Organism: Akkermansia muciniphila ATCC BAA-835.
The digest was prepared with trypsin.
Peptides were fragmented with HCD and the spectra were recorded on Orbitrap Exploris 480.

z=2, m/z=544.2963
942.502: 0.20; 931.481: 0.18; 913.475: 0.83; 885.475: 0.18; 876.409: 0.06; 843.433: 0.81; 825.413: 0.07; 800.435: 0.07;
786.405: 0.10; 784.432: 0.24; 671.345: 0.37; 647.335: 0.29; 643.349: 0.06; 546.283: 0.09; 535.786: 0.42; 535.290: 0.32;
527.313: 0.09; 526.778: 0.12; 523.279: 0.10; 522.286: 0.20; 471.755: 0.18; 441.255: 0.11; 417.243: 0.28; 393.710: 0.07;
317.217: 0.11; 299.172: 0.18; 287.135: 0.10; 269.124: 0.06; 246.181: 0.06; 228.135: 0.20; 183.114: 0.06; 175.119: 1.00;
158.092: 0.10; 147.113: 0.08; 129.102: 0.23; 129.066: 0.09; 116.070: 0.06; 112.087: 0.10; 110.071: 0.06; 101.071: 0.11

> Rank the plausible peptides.
GAVGRTELER
Est. probability: 99%

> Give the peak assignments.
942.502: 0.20 y8-NH3; 931.481: 0.18 ?; 913.475: 0.83 b9; 885.475: 0.18 a9; 876.409: 0.06 ?; 843.433: 0.81 y7-NH3; 825.413: 0.07 ?; 800.435: 0.07 ?;
786.405: 0.10 y6-NH3; 784.432: 0.24 b8; 671.345: 0.37 b7; 647.335: 0.29 y5; 643.349: 0.06 a7; 546.283: 0.09 y4; 535.786: 0.42 prec-NH3²⁺; 535.290: 0.32 prec-H2O²⁺;
527.313: 0.09 ?; 526.778: 0.12 ?; 523.279: 0.10 ?; 522.286: 0.20 ?; 471.755: 0.18 y8-NH3²⁺; 441.255: 0.11 b5; 417.243: 0.28 y3; 393.710: 0.07 y6-NH3²⁺;
317.217: 0.11 ?; 299.172: 0.18 ?; 287.135: 0.10 y2-NH3; 269.124: 0.06 ?; 246.181: 0.06 ?; 228.135: 0.20 b3; 183.114: 0.06 ?; 175.119: 1.00 y1;
158.092: 0.10 y1-NH3; 147.113: 0.08 ?; 129.102: 0.23 ?; 129.066: 0.09 b2; 116.070: 0.06 ?; 112.087: 0.10 immonium R-NH3; 110.071: 0.06 ?; 101.071: 0.11 a2

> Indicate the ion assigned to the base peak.
The peak at m/z 175.119 is y1: the last residue (R), charge 1+.